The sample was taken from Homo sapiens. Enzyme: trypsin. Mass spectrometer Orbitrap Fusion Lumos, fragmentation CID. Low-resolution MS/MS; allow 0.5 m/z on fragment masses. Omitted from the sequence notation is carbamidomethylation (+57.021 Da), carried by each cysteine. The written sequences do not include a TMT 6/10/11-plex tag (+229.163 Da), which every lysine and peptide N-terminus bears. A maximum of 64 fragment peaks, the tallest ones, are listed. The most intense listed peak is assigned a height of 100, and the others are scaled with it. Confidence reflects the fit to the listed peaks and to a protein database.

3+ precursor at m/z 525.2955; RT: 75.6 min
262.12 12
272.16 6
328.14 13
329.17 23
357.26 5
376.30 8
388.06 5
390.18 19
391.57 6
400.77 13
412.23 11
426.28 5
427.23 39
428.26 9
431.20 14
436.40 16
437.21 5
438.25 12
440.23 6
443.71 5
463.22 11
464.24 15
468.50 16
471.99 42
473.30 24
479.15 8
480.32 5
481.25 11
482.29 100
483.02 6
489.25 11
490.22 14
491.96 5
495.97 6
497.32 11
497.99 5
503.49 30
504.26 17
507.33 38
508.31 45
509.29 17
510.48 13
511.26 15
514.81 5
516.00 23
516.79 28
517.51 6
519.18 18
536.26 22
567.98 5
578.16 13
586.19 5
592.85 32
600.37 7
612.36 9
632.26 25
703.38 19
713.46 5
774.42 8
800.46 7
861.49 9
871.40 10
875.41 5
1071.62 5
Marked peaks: [(262.12, "y2+"), (390.18, "y3+"), (503.49, "y4+"), (632.26, "y5+"), (703.38, "y6+"), (774.42, "y7+"), (861.49, "y8+"), (431.20, "y8++"), (600.37, "b3+"), (713.46, "b4+"), (800.46, "b5+"), (871.40, "b6+"), (436.40, "b6++"), (471.99, "b7++"), (1071.62, "b8+"), (536.26, "b8++"), (592.85, "b9++"), (427.23, "b6-H2O++")]
Ranking: {"LEQLSAAELQSR": 0.99}
Mass error: -1.7 ppm; Cleavages seen: 8 of 11; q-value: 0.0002; Protein's organism: Homo sapiens; Stretches of unproven order: L1-Q3, S11-R12